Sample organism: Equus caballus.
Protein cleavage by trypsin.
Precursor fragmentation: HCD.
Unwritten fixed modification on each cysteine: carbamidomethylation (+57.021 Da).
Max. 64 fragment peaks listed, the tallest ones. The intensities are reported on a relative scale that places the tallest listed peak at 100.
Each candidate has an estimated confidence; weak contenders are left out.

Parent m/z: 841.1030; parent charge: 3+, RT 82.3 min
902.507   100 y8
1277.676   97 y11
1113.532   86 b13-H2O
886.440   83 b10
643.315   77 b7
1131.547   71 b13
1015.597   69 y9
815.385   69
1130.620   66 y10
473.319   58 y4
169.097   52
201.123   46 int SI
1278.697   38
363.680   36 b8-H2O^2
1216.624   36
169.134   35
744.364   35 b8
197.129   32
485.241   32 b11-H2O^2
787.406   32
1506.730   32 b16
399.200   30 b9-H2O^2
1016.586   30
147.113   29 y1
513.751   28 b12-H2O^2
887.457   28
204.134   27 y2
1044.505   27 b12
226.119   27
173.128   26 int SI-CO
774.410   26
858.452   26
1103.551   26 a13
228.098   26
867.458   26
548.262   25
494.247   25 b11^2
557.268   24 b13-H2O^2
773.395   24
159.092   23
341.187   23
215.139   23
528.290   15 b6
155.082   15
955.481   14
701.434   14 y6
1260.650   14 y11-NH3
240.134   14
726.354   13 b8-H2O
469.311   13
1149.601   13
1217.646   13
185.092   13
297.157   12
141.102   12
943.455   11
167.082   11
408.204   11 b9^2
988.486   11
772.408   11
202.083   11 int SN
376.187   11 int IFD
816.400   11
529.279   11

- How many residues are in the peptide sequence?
  25 residues in total.

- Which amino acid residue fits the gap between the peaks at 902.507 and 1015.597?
  That is a gap of 113.090, so it matches leucine or isoleucine (L/I) (residue mass 113.084).

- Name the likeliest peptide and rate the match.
  RGTGGVDTAATGSIFDISNLDRLGK
Est. probability: 99%
Other contenders: n/a

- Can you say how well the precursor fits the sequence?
  The theoretical m/z is 841.1050, which gives an error of -2.4 ppm.

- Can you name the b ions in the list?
  b6, b7, b8, b9, b10, b11, b12, b13 and b16.

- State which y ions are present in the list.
  y1, y2, y4, y6, y8, y9, y10 and y11.